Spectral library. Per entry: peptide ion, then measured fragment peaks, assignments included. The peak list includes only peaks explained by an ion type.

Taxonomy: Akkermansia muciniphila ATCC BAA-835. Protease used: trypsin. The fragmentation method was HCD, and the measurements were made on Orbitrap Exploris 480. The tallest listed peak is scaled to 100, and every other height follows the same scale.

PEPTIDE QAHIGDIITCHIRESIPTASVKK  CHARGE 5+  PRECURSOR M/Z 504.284
110.071 30 imm(H)
129.102 100 y1-H2O
130.086 12 y1-NH3
147.113 28 y1
159.113 55 internal SV-CO
171.113 13 internal IG
187.108 14 internal SV
275.208 20 y2
302.645 14 b6-H2O²⁺
319.151 11 b3-H2O
320.134 17 b3-NH3
337.161 14 b3
365.727 69 y7²⁺
433.220 11 b4-NH3
461.311 29 y4
489.288 16 y13³⁺
532.346 41 y5
557.307 49 y15³⁺
595.003 19 y16³⁺
604.288 17 b6-H2O
605.270 67 b6-NH3
622.294 36 b6
633.395 34 y6
718.353 42 b7-NH3
730.448 71 y7
733.430 11 y13²⁺
735.377 49 b7
784.936 12 y14²⁺
829.412 24 b15-NH3²⁺
835.458 25 y15²⁺
Assignment confidence: 0.90